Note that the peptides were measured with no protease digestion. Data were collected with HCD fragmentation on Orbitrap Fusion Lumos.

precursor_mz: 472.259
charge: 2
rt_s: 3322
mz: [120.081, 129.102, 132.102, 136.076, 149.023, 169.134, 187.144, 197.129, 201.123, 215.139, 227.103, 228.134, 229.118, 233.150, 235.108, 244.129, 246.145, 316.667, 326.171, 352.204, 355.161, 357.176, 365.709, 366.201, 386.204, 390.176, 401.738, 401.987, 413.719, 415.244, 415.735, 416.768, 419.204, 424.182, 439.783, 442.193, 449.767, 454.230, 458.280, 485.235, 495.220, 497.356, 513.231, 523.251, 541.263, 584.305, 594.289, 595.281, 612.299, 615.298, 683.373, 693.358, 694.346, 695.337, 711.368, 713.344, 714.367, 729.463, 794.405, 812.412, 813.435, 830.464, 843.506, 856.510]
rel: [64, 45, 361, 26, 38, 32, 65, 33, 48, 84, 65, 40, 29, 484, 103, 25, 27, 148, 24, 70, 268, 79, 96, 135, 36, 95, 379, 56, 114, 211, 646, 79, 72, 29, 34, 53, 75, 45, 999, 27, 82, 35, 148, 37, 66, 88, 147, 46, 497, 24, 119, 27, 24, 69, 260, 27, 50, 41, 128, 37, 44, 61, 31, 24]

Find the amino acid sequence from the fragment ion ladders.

The precursor ion at m/z 472.259 carries charge 2+, so its neutral mass is 942.503 Da.

b series | from N-terminus | start H+ (1.007):
b2 197.129: +196.122 = a gap, perhaps P + V
b3 326.171: +129.042 = E
b4 454.230: +128.059 = Q
b5 541.263: +87.033 = S
b6 612.299: +71.036 = A
b7 711.368: +99.069 = V
b8 812.412: +101.044 = T
Delta mass, final b ion to full peptide (MH+ minus water): 113.09 = L/I

Together the steps give {196.122}EQSAVTL, with each open stretch written as its mass. Mass does not tell L from I, so L stands for either.

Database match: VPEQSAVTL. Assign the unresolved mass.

196.122 Da is VP, whose residues add up to 196.121.
Total: 942.502 Da calculated, 942.503 Da from the precursor.

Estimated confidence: 0.99
Labelled peaks: y1+ = 132.102, a2+ = 169.134, b2+ = 197.129, y2-H2O+ = 215.139, y2+ = 233.150, b3+ = 326.171, PEQ internal = 355.161, QSAV internal = 386.204, PEQS internal = 442.193, b4+ = 454.230, PEQSA internal = 513.231, b5-H2O+ = 523.251, b5+ = 541.263, a6+ = 584.305, b6-H2O+ = 594.289, b6+ = 612.299, a7+ = 683.373, b7-H2O+ = 693.358, b7-NH3+ = 694.346, b7+ = 711.368, b8-H2O+ = 794.405, b8+ = 812.412